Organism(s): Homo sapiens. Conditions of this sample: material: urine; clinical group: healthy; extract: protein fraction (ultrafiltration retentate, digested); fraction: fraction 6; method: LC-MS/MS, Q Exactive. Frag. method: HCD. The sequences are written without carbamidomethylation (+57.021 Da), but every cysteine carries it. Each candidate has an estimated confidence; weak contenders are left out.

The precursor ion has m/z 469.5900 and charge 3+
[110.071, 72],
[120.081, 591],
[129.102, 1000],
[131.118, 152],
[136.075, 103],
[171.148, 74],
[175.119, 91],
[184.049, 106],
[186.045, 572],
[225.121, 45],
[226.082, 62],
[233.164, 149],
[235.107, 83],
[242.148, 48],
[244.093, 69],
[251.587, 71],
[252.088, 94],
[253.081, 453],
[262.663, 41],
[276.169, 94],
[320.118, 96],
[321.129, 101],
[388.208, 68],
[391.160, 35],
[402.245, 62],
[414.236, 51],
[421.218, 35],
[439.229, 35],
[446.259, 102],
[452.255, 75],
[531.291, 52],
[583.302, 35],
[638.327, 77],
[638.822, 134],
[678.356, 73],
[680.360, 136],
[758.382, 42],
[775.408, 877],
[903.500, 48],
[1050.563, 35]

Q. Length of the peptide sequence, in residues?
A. Length: 11 residues.

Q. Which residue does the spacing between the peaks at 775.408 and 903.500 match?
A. A gap of 128.092 fits lysine (K), residue mass 128.095.

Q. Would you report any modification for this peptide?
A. None to report.

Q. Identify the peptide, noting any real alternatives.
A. IQDFKPFENLR - 90%

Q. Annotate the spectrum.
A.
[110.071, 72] none,
[120.081, 591] imm(F),
[129.102, 1000] none,
[131.118, 152] none,
[136.075, 103] none,
[171.148, 74] none,
[175.119, 91] y1,
[184.049, 106] none,
[186.045, 572] none,
[225.121, 45] b2-17,
[226.082, 62] none,
[233.164, 149] none,
[235.107, 83] none,
[242.148, 48] b2,
[244.093, 69] none,
[251.587, 71] none,
[252.088, 94] none,
[253.081, 453] none,
[262.663, 41] none,
[276.169, 94] none,
[320.118, 96] none,
[321.129, 101] none,
[388.208, 68] y6^2,
[391.160, 35] int QDF,
[402.245, 62] y3,
[414.236, 51] none,
[421.218, 35] none,
[439.229, 35] none,
[446.259, 102] none,
[452.255, 75] y7^2,
[531.291, 52] y4,
[583.302, 35] y9^2,
[638.327, 77] y10-18^2,
[638.822, 134] y10-17^2,
[678.356, 73] y5,
[680.360, 136] none,
[758.382, 42] y6-17,
[775.408, 877] y6,
[903.500, 48] y7,
[1050.563, 35] y8

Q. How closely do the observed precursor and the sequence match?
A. Calculation gives m/z 469.5857, hence an error of +9.1 ppm.

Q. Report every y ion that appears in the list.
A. y1, y3, y4, y5, y6, y7, y8 and y9.

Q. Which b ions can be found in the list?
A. b2.